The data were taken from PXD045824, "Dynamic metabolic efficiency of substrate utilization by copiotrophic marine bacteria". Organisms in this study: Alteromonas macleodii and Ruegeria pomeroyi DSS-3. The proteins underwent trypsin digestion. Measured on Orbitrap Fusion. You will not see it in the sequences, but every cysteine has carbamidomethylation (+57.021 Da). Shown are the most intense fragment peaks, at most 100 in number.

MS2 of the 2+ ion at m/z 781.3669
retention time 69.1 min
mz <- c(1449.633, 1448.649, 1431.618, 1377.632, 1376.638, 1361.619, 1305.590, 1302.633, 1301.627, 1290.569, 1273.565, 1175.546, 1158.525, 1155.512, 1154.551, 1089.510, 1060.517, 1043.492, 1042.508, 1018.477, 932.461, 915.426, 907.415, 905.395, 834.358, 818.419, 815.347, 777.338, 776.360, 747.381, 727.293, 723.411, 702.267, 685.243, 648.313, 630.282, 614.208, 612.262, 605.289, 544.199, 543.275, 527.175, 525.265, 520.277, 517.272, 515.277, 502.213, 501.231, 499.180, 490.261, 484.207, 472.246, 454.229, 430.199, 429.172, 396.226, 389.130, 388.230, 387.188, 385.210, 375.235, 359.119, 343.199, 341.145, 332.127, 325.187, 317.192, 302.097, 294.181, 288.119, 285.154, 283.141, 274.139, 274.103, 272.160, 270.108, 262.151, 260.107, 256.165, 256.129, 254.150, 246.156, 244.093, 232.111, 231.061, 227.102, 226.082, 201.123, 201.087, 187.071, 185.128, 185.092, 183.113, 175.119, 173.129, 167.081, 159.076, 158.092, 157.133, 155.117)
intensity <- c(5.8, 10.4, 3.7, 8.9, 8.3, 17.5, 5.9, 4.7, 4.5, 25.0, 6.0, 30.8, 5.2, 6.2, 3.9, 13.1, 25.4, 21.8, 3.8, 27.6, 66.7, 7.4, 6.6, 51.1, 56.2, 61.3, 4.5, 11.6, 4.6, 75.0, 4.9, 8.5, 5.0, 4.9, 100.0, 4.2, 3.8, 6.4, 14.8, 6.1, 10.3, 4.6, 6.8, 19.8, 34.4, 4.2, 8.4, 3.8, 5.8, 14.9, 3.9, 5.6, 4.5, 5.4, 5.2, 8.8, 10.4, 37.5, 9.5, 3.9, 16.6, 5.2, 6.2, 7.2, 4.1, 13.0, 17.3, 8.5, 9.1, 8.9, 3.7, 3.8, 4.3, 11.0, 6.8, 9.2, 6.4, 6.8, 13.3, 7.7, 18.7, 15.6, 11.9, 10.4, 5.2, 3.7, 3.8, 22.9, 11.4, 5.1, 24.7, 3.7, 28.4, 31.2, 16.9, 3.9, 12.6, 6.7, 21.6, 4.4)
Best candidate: LSADDQNAVMEAAAR
Reliability: 99%
Monoisotopic mass: 1560.7202 Da
Explained intensity: 59%
Bond coverage: 14 of 14
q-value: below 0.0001
Precursor neutral mass: 1560.719 Da
Labelled peaks:
ion	m/z
y1-17	158.092
internal SA	159.076
a2	173.129
y1	175.119
b2-18	183.113
internal AD	187.071
internal EA	201.087
b2	201.123
internal DD	231.061
internal DQ	244.093
y2	246.156
b3-18	254.150
b3	272.160
internal SAD	274.103
internal NAV	285.154
internal ADD	302.097
y3	317.192
internal MEA	332.127
internal DDQ	359.119
b4	387.188
y4	388.230
internal SADD	389.130
internal DQNA	429.172
b5-18	484.207
b5	502.213
y5	517.272
b6-18	612.262
y6	648.313
b7-17	727.293
y7	747.381
b8	815.347
y8	818.419
y9-17	915.426
y9	932.461
y10-18	1042.508
y10-17	1043.492
y10	1060.517
y11-17	1158.525
y11	1175.546
y12	1290.569
y13	1361.619
y14-17	1431.618
y14	1448.649
Another precursor seems to contribute: AIAESALAGGDDDISR (2+), giving b2 185.128, b3 256.165, y2 262.151, y3 375.235, b4 385.210, y4 490.261, b6 543.275, y5 605.289, y7 777.338, y8 834.358, y9 905.395, y10 1018.477, y11 1089.510, y13 1305.590